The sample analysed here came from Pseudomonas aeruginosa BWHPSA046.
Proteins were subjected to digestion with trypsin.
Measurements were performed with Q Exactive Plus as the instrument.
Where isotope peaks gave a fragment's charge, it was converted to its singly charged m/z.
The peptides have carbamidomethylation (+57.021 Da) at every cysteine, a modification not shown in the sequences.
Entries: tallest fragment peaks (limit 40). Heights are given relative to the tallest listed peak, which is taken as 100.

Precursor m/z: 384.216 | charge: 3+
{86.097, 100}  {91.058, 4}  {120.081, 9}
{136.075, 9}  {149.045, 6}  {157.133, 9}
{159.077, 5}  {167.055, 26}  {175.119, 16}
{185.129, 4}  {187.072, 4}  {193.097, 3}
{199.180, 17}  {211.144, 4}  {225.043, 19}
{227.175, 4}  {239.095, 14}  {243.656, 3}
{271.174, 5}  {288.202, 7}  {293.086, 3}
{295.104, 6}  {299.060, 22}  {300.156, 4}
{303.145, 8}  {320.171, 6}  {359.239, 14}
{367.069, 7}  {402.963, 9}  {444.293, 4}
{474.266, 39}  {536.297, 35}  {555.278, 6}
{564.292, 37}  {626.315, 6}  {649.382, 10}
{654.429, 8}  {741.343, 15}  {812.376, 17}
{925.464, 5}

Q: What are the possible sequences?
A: YRPFIDALR
Conf.: 99%

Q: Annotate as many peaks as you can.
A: {"175.119": "y1", "288.202": "y2", "359.239": "y3", "474.266": "y4", "320.171": "b2", "564.292": "b4", "271.174": "y2-NH3", "303.145": "b2-NH3", "536.297": "a4", "157.133": "int(AL-CO)", "159.077": "int(DA-CO)", "185.129": "int(AL)", "187.072": "int(DA)", "300.156": "int(IDA)", "86.097": "Imm-L/I", "120.081": "Imm-F", "136.075": "Imm-Y"}

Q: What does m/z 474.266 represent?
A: The annotation at m/z 474.266 is y4, which stands for the last 4 residues (DALR), charge 1+.